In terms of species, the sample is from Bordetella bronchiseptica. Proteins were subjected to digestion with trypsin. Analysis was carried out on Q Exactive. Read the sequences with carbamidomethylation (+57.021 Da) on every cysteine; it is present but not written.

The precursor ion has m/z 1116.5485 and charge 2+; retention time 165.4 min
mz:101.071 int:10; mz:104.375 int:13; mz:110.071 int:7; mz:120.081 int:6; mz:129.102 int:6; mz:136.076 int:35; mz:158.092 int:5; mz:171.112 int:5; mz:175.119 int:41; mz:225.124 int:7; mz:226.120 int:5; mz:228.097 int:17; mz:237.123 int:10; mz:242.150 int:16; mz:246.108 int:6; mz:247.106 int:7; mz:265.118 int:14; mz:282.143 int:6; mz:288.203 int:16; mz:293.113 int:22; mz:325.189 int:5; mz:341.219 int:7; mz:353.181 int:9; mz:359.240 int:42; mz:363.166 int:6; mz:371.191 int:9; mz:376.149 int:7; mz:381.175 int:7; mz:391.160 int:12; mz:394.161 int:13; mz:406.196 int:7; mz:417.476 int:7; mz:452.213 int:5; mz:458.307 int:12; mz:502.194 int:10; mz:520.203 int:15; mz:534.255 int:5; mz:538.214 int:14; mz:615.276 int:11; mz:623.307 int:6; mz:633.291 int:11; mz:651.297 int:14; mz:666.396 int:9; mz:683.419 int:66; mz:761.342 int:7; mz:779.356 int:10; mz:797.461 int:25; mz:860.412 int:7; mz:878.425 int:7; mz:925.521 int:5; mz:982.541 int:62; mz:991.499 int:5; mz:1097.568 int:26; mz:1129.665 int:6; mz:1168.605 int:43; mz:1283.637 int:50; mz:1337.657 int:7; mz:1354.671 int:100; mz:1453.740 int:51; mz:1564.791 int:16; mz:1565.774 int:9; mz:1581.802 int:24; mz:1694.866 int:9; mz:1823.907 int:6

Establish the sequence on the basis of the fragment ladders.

The precursor has m/z 1116.5485 and charge 2+, which gives a neutral mass of 2231.082 Da.

y-ion series, C-terminus onward, starting at 19.018 (water plus a proton):
y1 175.119: +156.101 = R
y2 288.203: +113.084 = L/I
y3 359.240: +71.037 = A
y4 458.307: +99.067 = V
y6 683.419: +225.112 = a gap that could be P + Q
y7 797.461: +114.042 = N
y8 925.521: +128.060 = Q
y9 982.541: +57.020 = G
y10 1097.568: +115.027 = D
y11 1168.605: +71.037 = A
y12 1283.637: +115.032 = D
y13 1354.671: +71.034 = A
y14 1453.740: +99.069 = V
y15 1581.802: +128.062 = Q
y16 1694.866: +113.064 = L/I
y17 1823.907: +129.041 = E
Difference between MH+ and the last y ion: 408.18 = an unresolved gap

b ladder as read from the N-terminus, with a proton (1.007) as the base:
b(n) 246.108: +245.101 = a gap that could be M + N
b(n) 538.214: +292.106 = a gap that could be E + Y
b(n) 651.297: +113.083 = L/I
b(n) 779.356: +128.059 = Q
b(n) 878.425: +99.069 = V

From b 246.108, y 1823.907 and the neutral mass: 163.08 = Y

Putting the steps together: [245.101 Da]YELQVADADGQN[225.112 Da]VALR. This is not a full sequence. L stands for leucine or isoleucine, which have the same mass.

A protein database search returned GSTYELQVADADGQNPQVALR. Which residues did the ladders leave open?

GST weighs 245.101, for the gap of 245.101.
PQ weighs 225.111, for the gap of 225.112.
The peptide's calculated mass is 2231.082 Da.

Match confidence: 99%
Labelled peaks: 175.119 is y1, 288.203 is y2, 359.240 is y3, 458.307 is y4, 683.419 is y6, 797.461 is y7, 925.521 is y8, 982.541 is y9, 1097.568 is y10, 1168.605 is y11, 1283.637 is y12, 1354.671 is y13, 1453.740 is y14, 1581.802 is y15, 1694.866 is y16, 1823.907 is y17, 246.108 is b3, 538.214 is b5, 651.297 is b6, 779.356 is b7, 878.425 is b8, 158.092 is y1-NH3, 666.396 is y6-NH3, 228.097 is b3-H2O, 391.160 is b4-H2O, 520.203 is b5-H2O, 633.291 is b6-H2O, 761.342 is b7-H2O, 860.412 is b8-H2O, 623.307 is a6, 171.112 is internal VA, 226.120 is internal PQ, 237.123 is internal TY-CO, 242.150 is internal LQ, 247.106 is internal TY-H2O, 265.118 is internal TY, 293.113 is internal YE, 325.189 is internal PQV, 341.219 is internal LQV, 353.181 is internal ELQ-H2O, 371.191 is internal ELQ, 376.149 is internal TYE-H2O, 394.161 is internal TYE, 406.196 is internal YEL, 534.255 is internal YELQ, 101.071 is imm Q, 136.076 is imm Y